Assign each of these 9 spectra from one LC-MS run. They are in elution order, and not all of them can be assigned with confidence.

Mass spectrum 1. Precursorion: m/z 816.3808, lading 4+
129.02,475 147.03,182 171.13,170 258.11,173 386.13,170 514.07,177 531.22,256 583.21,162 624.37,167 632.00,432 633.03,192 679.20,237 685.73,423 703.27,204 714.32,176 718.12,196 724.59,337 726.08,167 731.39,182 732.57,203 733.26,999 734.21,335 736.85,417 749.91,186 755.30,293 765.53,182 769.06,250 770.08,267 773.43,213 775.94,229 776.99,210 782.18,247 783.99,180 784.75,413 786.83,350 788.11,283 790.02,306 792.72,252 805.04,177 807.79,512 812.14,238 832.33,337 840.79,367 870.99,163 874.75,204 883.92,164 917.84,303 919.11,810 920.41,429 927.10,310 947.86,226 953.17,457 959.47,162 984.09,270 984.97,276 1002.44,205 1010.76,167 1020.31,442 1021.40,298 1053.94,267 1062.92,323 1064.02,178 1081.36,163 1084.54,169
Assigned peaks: 147.03 = y(1), 514.07 = y(4)-NH3, 531.22 = y(4), 583.21 = b(6)-H2O, 632.00 = y(5), 633.03 = y(5) iso1, 685.73 = b(20)+++, 733.26 = y(6), 734.21 = y(6) iso1, 792.72 = y(15)++, 832.33 = y(7), 840.79 = b(16)++ or y(16)-H2O++, 874.75 = b(17)-H2O++, 883.92 = b(17)++, 919.11 = y(8), 927.10 = b(18)++, 1020.31 = y(9), 1021.40 = y(9) iso1
Shortlist:
- KVSNTASTTSHM[Oxidation]TTTN[Deamidated]SSNSSTTSVTTQQQK: weak, 40%
- KVSN[Deamidated]TASTTSHM[Oxidation]TTTNSSNSSTTSVTTQQQK: very weak, 25%
- KVSNTASTTSHM[Oxidation]TTTNSSN[Deamidated]SSTTSVTTQQQK: very weak, 10%
- none of these: very weak, 25%
The peaks do not settle the modification site.

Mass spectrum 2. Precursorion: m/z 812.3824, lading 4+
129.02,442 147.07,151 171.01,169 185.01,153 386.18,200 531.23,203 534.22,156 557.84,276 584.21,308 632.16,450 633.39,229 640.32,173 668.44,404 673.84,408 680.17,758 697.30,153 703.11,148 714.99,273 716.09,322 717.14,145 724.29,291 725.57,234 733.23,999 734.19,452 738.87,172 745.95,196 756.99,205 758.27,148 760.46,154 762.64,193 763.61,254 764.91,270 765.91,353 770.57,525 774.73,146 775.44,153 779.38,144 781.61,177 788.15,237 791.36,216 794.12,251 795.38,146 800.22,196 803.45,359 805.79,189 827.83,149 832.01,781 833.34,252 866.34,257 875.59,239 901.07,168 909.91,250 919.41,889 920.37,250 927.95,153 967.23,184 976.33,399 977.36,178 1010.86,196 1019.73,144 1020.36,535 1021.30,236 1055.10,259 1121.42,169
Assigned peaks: 129.02 = y(1)-H2O, 147.07 = y(1), 531.23 = y(4), 557.84 = b(11)++, 584.21 = b(6)-NH3 or b(17)+++, 632.16 = y(5), 673.84 = b(13)++, 680.17 = b(20)+++, 724.29 = b(14)++, 733.23 = y(6), 734.19 = y(6) iso1, 765.91 = b(15)-H2O++, 774.73 = b(15)++, 832.01 = b(16)++, 875.59 = b(17)++, 909.91 = b(18)-H2O++, 919.41 = y(8), 920.37 = y(8) iso1, 976.33 = b(19)++, 1010.86 = b(20)-H2O++, 1019.73 = b(20)++, 1020.36 = y(9), 1021.30 = y(9) iso1, 1121.42 = y(10)
Shortlist:
- KVSNTASTTSHMTTTNSSN[Deamidated]SSTTSVTTQQQK: weak, 50%
- KVSNTASTTSHMTTTN[Deamidated]SSNSSTTSVTTQQQK: very weak, 30%
- KVSNTASTTSHMTTTNSSNSSTTSVTTQQQK selected as M+1: very weak, 10%

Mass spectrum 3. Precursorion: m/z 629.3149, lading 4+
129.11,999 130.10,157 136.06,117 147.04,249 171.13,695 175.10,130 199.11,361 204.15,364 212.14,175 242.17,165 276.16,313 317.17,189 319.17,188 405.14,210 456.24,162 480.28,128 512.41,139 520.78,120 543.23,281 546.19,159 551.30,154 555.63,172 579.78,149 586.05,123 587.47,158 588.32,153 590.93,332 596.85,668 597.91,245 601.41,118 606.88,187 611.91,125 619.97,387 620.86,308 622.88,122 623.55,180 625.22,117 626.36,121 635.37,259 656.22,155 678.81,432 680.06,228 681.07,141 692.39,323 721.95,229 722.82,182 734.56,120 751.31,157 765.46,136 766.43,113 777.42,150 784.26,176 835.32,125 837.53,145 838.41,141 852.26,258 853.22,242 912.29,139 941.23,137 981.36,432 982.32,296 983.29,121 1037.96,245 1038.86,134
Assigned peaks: 171.13 = a(2), 175.10 = y(1), 199.11 = b(2), 319.17 = y(3), 456.24 = y(4), 520.78 = y(9)++, 543.23 = y(5), 579.78 = b(12)++, 606.88 = y(11)++, 622.88 = b(13)++, 635.37 = y(12)++, 656.22 = y(6), 678.81 = y(13)++, 680.06 = b(15)++, 692.39 = y(21)+++, 784.26 = y(7), 912.29 = y(8), 1037.96 = y(21)++
Shortlist:
- VVLKPTSNGSSSSGGDQQQLSHSGR selected as M+1: strong, 95%
Cleavages seen: 14 of 24 | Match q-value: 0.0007

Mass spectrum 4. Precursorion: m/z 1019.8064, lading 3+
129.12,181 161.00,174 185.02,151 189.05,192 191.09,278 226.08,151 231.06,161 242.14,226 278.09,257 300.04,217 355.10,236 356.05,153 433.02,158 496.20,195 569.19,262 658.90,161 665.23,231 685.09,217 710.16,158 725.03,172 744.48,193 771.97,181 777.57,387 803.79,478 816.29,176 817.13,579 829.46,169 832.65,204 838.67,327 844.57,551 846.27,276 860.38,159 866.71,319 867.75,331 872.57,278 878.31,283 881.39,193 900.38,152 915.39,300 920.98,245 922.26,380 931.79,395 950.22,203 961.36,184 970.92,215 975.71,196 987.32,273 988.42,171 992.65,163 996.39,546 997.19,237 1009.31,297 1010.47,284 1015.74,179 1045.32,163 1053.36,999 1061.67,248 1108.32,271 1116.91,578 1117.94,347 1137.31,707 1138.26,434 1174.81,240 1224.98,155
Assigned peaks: 191.09 = y(2), 226.08 = b(2), 278.09 = y(3), 569.19 = b(12)++, 665.23 = b(8), 710.16 = y(7), 803.79 = b(16)++, 832.65 = b(17)++, 867.75 = b(18)++, 881.39 = b(10), 931.79 = b(19)++, 987.32 = b(20)-H2O++, 996.39 = b(20)++, 1009.31 = b(11), 1053.36 = b(21)++, 1116.91 = b(22)++, 1137.31 = b(12), 1138.26 = b(12) iso1, 1224.98 = y(23)++ or b(24)++
Shortlist:
- KPNGPGGGSEQQPEKN[Deamidated]GAQELQNTTTESTA selected as M+1: strong, 85%
- none of these: very weak, 15%
Cleavages seen: 15 of 29

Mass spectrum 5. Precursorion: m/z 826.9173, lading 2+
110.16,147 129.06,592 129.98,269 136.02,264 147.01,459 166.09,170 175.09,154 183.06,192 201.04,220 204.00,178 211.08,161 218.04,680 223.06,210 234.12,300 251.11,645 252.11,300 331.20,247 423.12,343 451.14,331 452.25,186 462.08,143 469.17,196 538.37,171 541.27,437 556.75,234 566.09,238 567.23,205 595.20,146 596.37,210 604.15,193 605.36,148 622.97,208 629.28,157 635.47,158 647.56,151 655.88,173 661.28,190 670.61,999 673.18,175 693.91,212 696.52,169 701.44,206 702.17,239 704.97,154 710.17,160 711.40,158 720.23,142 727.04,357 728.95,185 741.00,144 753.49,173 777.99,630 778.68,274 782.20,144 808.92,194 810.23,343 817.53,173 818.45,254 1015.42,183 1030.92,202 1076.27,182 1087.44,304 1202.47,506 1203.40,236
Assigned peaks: 129.06 = y(1)-H2O, 147.01 = y(1), 183.06 = b(2)-H2O, 201.04 = b(2) or y(2)-NH3, 218.04 = y(2), 331.20 = y(3), 423.12 = a(4), 451.14 = b(4), 541.27 = y(5), 556.75 = b(11)++, 566.09 = b(5), 595.20 = a(6), 670.61 = y(13)++, 720.23 = b(7)-NH3, 727.04 = y(14)++, 1087.44 = y(11), 1202.47 = y(12), 1203.40 = y(12) iso1
Shortlist:
- AELHN[Deamidated]GNSNSSPLLAK: very strong, 98%
Cleavages seen: 8 of 15 | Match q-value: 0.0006

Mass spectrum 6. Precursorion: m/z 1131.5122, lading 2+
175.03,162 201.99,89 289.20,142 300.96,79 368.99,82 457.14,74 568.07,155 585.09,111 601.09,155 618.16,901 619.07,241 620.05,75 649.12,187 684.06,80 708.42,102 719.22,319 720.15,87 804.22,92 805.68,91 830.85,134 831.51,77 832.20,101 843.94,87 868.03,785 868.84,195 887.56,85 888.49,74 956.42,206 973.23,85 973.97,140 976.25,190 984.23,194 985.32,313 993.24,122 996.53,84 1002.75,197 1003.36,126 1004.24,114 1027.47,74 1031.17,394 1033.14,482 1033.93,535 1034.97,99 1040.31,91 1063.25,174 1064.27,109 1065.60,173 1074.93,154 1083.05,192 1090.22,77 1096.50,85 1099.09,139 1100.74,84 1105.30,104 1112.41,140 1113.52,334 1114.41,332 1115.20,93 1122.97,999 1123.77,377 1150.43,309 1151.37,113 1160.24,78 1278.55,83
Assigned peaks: 175.03 = y(1), 201.99 = b(2), 568.07 = b(7)-NH3, 585.09 = b(7), 601.09 = y(5)-NH3, 618.16 = y(5), 619.07 = y(5) iso1, 684.06 = b(8), 708.42 = y(13)++, 719.22 = y(6), 720.15 = y(6) iso1, 832.20 = y(7), 868.03 = y(16)++, 973.97 = y(18)++, 976.25 = y(9), 984.23 = b(10), 1031.17 = y(20)++, 1063.25 = y(10), 1064.27 = y(10) iso1, 1112.41 = b(11), 1150.43 = y(11), 1151.37 = y(11) iso1, 1278.55 = y(12)
Shortlist:
- NSGGPN[Deamidated]GVYHQSSGSLTPTMNR: very strong, 99%
Cleavages seen: 14 of 21

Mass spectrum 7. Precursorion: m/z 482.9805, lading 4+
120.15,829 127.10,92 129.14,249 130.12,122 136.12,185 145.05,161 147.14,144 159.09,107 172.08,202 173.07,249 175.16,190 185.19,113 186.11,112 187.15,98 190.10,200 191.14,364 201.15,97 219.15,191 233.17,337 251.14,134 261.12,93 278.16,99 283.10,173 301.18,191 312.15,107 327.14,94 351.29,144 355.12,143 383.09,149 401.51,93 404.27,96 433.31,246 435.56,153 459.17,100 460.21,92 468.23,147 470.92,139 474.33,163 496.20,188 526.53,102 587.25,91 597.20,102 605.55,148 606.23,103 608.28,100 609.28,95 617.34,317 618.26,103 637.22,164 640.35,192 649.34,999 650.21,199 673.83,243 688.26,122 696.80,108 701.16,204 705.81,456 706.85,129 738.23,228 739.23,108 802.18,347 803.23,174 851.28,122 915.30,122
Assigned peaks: 120.15 = immonium F, 145.05 = a(2), 173.07 = b(2), 175.16 = y(1), 283.10 = b(3)-H2O, 301.18 = b(3), 312.15 = y(2), 355.12 = b(4)-NH3, 459.17 = y(3), 587.25 = y(5), 649.34 = y(13)++, 705.81 = y(14)++, 802.18 = y(8), 803.23 = y(8) iso1
Shortlist:
- N[Deamidated]GQAFLSGTHLTGGGAM[Oxidation]HR: strong, 85%
- NGQ[Deamidated]AFLSGTHLTGGGAM[Oxidation]HR: very weak, 5%
Cleavages seen: 9 of 18

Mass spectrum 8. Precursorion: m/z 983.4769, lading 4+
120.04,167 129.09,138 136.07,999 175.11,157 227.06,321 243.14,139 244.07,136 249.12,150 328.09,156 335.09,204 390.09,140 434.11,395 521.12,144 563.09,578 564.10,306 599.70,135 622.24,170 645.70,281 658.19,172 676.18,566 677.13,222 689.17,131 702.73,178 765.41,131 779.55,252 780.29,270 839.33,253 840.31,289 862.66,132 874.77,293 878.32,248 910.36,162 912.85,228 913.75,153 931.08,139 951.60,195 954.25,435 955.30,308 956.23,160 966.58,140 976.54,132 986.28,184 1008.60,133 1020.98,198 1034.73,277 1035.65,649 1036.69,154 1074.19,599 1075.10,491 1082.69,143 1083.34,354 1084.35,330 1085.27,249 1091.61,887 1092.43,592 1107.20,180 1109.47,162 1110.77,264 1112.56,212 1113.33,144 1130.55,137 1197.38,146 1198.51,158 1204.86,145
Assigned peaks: 120.04 = immonium F, 136.07 = immonium Y, 175.11 = y(1), 335.09 = y(2), 434.11 = y(3), 563.09 = y(4), 645.70 = b(12)++, 658.19 = y(5)-H2O, 676.18 = y(5), 677.13 = y(5) iso1, 839.33 = y(6), 840.31 = b(15)++, 874.77 = y(13)++, 954.25 = y(7), 955.30 = y(7) iso1, 1035.65 = b(19)++, 1083.34 = y(8), 1204.86 = b(22)++
Shortlist:
- LKGPEHIIN[Deamidated]TADLFEM[Oxidation]SGVIPEYYLEDYLEVC[Carbamidomethyl]R: moderate, 70%
- none of these: very weak, 30%

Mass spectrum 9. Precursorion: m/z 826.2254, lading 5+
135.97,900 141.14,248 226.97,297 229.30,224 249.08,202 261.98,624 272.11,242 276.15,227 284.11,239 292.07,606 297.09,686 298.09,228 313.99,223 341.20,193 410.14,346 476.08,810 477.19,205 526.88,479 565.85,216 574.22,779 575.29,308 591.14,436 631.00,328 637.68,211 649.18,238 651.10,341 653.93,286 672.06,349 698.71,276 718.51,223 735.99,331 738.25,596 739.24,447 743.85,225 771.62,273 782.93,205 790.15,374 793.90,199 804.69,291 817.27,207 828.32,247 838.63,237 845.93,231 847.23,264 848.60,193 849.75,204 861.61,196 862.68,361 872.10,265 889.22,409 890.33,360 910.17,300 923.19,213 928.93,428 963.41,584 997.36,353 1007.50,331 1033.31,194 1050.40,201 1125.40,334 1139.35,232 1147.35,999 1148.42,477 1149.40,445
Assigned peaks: 135.97 = immonium Y, 261.98 = b(2), 272.11 = y(2), 476.08 = y(4) or b(4), 574.22 = y(10)++, 591.14 = y(5), 738.25 = y(6), 790.15 = b(7), 889.22 = b(8), 1033.31 = y(9)-NH3, 1050.40 = y(9), 1147.35 = y(10), 1148.42 = y(10) iso1
Shortlist:
- TC[Carbamidomethyl]ITENAVYQYLSPELDKLQLESGILPAQIFDGFPR selected as M+1: strong, 90%
Cleavages seen: 8 of 35 | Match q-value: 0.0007

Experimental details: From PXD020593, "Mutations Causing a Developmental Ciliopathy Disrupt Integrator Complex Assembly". The study's record names Drosophila melanogaster and Homo sapiens. Enzyme: trypsin. Run on Orbitrap Fusion. Expect fragment mass errors of up to 0.5 m/z.